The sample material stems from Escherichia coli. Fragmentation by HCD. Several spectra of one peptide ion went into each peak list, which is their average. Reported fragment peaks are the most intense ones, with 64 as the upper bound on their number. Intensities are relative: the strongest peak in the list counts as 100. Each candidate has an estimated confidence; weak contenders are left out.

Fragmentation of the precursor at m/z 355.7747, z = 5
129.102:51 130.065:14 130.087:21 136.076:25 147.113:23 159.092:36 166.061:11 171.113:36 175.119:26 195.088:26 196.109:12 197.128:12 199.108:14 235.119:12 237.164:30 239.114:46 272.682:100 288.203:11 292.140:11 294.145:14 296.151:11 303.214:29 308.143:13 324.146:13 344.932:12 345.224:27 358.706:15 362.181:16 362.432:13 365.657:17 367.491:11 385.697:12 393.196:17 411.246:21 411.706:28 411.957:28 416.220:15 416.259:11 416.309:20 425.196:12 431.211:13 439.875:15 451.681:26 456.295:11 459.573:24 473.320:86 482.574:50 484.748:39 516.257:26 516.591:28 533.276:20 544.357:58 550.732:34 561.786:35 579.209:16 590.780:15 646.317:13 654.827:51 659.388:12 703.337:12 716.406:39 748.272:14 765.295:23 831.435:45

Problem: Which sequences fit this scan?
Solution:
1. MPTHWGPHDGDAGIRK, 99%

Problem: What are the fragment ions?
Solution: [(147.113, "y1"), (303.214, "y2"), (473.320, "y4"), (237.164, "y4(2+)"), (544.357, "y5"), (272.682, "y5(2+)"), (659.388, "y6"), (716.406, "y7"), (358.706, "y7(2+)"), (831.435, "y8"), (416.220, "y8(2+)"), (484.748, "y9(2+)"), (533.276, "y10(2+)"), (561.786, "y11(2+)"), (654.827, "y12(2+)"), (482.574, "y13(3+)"), (516.257, "y14(3+)"), (129.102, "y1-H2O"), (130.087, "y1-NH3"), (456.295, "y4-NH3"), (646.317, "y12-NH3(2+)"), (171.113, "int. GI"), (199.108, "int. PT"), (235.119, "int. PH"), (239.114, "int. TH"), (292.140, "int. GPH"), (296.151, "int. HW-CO"), (324.146, "int. HW"), (425.196, "int. THW"), (159.092, "imm. W"), (516.591, "y14(3+) 13C")]

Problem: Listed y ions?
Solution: y1, y2, y4, y5, y6, y7, y8, y9, y10, y11, y12, y13 and y14.

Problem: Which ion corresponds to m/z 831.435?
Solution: The annotation at m/z 831.435 is y8, which stands for the last 8 residues (DGDAGIRK), charge 1+.